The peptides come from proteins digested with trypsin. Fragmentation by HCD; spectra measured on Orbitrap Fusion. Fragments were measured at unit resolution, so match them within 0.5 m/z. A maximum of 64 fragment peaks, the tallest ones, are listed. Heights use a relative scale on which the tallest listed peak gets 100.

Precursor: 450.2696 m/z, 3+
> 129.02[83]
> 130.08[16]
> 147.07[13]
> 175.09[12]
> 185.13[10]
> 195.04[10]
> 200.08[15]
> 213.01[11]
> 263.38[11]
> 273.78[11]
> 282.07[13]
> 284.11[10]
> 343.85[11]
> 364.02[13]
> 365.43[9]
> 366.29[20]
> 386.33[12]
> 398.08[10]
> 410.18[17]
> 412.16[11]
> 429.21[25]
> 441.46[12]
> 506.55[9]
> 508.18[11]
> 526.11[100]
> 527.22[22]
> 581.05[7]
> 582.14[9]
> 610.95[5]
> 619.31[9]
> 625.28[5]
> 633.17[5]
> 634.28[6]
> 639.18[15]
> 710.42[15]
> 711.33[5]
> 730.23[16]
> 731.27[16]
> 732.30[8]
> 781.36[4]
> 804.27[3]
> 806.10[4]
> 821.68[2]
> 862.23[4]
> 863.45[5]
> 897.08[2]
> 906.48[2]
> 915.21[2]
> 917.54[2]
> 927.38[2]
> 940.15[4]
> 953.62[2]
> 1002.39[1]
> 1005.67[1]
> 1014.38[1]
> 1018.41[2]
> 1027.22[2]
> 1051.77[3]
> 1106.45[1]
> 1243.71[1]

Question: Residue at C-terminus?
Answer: K, that is, lysine.

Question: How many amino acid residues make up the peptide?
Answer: 13 residues in total.

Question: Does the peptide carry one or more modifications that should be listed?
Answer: None.

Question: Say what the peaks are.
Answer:
y1-H2O 129.02
y1 147.07
y2-H2O 200.08
b3-NH3 282.07
y4-NH3 or b8²⁺ 412.16
y4 429.21
y5-H2O 508.18
y5 or y10²⁺ 526.11
b6 or y11²⁺ 582.14
y12²⁺ 610.95
b7 710.42
b7 isotope 711.33

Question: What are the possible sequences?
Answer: KGLPDAKIPPNAK 99%

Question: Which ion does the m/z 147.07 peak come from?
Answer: Ion y1 is the peak at m/z 147.07: the last residue (K), charge 1+.

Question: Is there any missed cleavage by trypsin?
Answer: Missed sites: 2, after K1 and K7.